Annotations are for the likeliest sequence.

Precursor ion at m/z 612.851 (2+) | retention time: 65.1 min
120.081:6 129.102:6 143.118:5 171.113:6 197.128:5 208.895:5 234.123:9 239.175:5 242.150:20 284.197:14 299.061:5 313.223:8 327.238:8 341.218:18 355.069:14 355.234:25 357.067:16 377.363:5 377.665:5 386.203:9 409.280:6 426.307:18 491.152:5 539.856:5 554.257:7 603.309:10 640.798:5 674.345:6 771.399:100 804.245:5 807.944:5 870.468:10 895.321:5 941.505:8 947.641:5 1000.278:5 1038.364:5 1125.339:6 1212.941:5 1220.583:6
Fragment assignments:
603.309: y_7+
674.345: y_8+
771.399: y_9+
386.203: y_9++
870.468: y_10+
941.505: y_11+
171.113: b_2+
284.197: b_3+
355.234: b_4+
129.102: y_1-H2O+
143.118: a_2+
327.238: a_4+
197.128: internal VP
242.150: internal GLA
341.218: internal GLAV
Shortlist: {"LGLAVPAGAGAEAK": 0.90}
Molecular formula: C54H93N15O17
Monoisotopic mass: 1223.6874 Da
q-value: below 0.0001
Neutral mass: 1223.687 Da
Order not shown by the fragments: L1-G2, G8-K14

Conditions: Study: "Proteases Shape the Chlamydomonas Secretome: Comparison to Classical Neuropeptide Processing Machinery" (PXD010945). Biological source: Chlamydomonas reinhardtii. Experimental condition: material: soluble secretome of mating gametes; extract: SDS-PAGE gel slice, tryptic digest. Peptides were generated by digestion with trypsin. These spectra were measured on Orbitrap Fusion.